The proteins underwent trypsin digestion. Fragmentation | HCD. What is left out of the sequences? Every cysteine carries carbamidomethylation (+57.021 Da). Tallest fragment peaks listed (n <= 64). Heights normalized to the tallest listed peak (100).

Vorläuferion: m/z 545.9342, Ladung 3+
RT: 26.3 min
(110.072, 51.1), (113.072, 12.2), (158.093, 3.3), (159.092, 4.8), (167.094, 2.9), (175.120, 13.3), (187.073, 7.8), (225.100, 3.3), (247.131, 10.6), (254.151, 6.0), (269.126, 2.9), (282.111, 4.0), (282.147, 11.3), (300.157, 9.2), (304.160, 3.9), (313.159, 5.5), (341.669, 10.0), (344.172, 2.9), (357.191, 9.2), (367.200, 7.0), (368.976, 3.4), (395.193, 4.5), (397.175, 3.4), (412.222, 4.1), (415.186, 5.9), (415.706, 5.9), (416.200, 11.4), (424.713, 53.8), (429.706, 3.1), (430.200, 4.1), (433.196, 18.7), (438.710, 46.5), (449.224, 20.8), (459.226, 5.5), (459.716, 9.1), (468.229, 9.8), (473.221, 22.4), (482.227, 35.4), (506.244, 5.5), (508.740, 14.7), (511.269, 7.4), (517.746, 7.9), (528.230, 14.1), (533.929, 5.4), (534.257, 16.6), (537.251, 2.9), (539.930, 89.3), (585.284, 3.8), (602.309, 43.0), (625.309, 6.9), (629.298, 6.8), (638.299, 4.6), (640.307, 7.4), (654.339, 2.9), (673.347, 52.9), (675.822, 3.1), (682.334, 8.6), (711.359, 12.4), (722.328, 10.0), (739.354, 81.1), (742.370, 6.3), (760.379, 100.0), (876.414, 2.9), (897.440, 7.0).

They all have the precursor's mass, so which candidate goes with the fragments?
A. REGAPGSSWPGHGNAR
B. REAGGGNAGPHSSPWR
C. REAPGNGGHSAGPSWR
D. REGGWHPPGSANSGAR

C.

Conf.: 99%
Fragment matches: y1 = 175.120 | y5 = 602.309 | y6 = 673.347 | y7 = 760.379 | y8 = 897.440 | y8++ = 449.224 | y10++ = 506.244 | y13++ = 640.307 | y14++ = 675.822 | b3 = 357.191 | b5 = 511.269 | b6 = 625.309 | b6++ = 313.159 | b7 = 682.334 | b7++ = 341.669 | b8 = 739.354 | b9 = 876.414 | b9++ = 438.710 | b10++ = 482.227 | b11++ = 517.746 | b14++ = 638.299 | y1-NH3 = 158.093 | y2-NH3 = 344.172 | y5-NH3 = 585.284 | y7-H2O = 742.370 | b2-NH3 = 269.126 | b5-H2O++ = 247.131 | b8-NH3 = 722.328 | b9-H2O++ = 429.706 | b9-NH3++ = 430.200 | b10-H2O++ = 473.221 | b11-H2O++ = 508.740 | b12-H2O++ = 537.251 | b14-H2O++ = 629.298 | a7 = 654.339 | a8 = 711.359 | p-H2O+++ = 539.930 | int(HS) = 225.100 | immonium H = 110.072 | immonium W = 159.092